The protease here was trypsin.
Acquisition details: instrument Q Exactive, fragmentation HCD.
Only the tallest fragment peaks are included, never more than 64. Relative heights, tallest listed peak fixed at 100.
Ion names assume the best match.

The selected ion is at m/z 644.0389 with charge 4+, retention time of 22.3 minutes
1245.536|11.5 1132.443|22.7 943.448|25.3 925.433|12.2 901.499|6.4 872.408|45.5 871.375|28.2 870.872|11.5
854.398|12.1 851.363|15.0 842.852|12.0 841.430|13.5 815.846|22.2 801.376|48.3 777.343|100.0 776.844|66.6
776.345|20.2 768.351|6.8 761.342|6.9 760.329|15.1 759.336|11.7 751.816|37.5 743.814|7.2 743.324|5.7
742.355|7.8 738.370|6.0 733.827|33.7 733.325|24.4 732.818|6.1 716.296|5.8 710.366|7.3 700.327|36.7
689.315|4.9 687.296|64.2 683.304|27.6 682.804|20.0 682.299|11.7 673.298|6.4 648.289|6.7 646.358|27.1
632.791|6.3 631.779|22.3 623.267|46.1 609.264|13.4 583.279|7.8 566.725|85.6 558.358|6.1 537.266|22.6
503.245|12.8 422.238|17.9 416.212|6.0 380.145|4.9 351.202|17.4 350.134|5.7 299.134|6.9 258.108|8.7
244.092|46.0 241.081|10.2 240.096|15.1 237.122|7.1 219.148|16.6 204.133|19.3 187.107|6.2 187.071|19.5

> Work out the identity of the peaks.
y2 +GK 204.13; y3 +F 351.20; y4 +A 422.24; y5 +D 537.27; y7 +TY 801.38; y8 +A 872.41; y9 +A 943.45; b3 +AGD 244.09; b10 1132.44; b10++ 566.73; b11 +I 1245.54; b11++ 623.27; b12++ +Q 687.30; b13++ +E 751.82; b14++ +Q 815.85; b15++ +A 851.36; y2-NH3 187.11; y6-NH3 683.30; y8-H2O 854.40; y9-H2O 925.43; b6-H2O 682.30; b15-NH3++ 842.85; internal GE 187.07; internal QE-H2O 240.10; internal QE 258.11; internal YDA 350.13; internal TYD 380.15

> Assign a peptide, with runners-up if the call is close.
AGDYHRGEMDIQEQAATYDAFGK
Confidence: near certain, 99%
Runners-up: none close

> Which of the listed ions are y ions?
y2, y3, y4, y5, y7, y8 and y9.